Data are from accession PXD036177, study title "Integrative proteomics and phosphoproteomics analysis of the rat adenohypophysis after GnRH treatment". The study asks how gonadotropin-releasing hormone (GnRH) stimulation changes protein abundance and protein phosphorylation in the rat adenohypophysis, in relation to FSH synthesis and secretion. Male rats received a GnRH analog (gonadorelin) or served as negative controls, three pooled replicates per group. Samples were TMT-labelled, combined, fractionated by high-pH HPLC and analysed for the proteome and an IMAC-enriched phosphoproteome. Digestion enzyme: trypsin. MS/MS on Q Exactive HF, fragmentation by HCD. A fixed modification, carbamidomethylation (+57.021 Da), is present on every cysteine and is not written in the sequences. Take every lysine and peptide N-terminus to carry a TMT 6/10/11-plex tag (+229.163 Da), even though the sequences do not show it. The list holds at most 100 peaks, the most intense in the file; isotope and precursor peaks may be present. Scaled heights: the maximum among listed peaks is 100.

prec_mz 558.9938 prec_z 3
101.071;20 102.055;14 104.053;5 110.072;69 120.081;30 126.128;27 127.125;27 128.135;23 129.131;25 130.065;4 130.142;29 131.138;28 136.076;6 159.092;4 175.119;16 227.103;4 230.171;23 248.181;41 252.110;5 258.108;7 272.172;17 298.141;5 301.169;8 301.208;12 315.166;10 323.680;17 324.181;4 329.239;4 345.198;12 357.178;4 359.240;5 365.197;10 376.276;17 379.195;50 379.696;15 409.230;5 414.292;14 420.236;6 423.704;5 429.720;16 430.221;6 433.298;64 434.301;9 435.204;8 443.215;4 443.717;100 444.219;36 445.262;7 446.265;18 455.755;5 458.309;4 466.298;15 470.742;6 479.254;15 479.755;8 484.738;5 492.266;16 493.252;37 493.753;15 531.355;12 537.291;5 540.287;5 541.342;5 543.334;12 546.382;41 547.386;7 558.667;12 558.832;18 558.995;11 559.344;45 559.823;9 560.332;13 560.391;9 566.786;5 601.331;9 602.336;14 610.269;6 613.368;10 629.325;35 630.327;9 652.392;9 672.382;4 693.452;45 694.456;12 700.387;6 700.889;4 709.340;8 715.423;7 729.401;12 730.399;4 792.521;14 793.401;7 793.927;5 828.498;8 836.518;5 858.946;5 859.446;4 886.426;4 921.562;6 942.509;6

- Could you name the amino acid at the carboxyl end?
  Arginine, written R.

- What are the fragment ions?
  175.119 y1, 359.240 y3, 458.309 y4, 652.392 y6, 836.518 y8, 329.239 b1, 466.298 b2, 613.368 b3, 420.236 b5 2+, 455.755 b6 2+, 558.995 parent 3+, 102.055 imm E, 110.072 imm H, 120.081 imm F, 230.171 cleaved tag, 126.128 reporter ion, 127.125 reporter ion, 128.135 reporter ion, 129.131 reporter ion, 130.142 reporter ion, 131.138 reporter ion

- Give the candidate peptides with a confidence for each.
  1) VHFPEALGHVALR (confidence 0.99)
Probably co-isolated: DFHQEVFLGK (3+, m/z 559.99): 376.276 y1, 433.298 y2, 492.266 b2, 546.382 y3, 629.325 b3, 693.452 y4, 792.521 y5, 886.426 b5, 921.562 y6